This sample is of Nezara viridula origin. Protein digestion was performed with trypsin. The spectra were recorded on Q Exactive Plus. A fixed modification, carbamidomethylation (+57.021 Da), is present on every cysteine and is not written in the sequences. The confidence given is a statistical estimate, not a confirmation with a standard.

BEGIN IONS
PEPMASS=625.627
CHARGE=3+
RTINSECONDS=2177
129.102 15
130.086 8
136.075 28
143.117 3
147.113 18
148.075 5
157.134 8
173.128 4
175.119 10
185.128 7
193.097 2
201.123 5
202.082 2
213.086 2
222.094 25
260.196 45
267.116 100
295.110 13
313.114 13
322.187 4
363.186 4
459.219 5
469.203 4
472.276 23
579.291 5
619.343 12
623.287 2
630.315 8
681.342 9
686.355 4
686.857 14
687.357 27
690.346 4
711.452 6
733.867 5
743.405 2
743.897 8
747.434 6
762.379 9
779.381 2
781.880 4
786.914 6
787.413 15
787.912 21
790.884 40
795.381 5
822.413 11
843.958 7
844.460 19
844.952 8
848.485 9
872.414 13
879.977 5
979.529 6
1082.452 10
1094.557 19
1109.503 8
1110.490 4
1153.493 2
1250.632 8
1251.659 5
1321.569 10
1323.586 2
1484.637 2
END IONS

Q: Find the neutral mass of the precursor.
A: 1873.859 Da, where the mass equals 3 times (m/z − 1.00728).

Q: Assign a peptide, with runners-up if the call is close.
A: MYGGSEGVDMTKFPDIK (0.99)

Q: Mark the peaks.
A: y1 +K 147.113, y2 +I 260.196, y4 +PD 472.276, y5 +F 619.343, y6 +K 747.434, y7 +T 848.485, y8 +M 979.529, y9 +D 1094.557, y11 +GV 1250.632, y12^2 +E 690.346, y13^2 +S 733.867, y14^2 +G 762.379, y15^2 +G 790.884, y16^2 +Y 872.414, b2 +MY 295.110, y1-H2O 129.102, y1-NH3 130.086, y12-H2O^2 681.342, y15-H2O^2 781.880, a2 267.116, internal GGS 202.082, internal PD 213.086, immonium Y 136.075

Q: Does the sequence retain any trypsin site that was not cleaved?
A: The number of missed sites is 1: after K12.

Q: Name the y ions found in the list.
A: y1, y2, y4, y5, y6, y7, y8, y9, y11, y12, y13, y14, y15 and y16.

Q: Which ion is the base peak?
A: The peak at m/z 267.116 is a2: the first 2 residues (MY), charge 1+, minus CO.

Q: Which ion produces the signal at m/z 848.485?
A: For m/z 848.485, the assignment is y7: the last 7 residues (TKFPDIK), charge 1+.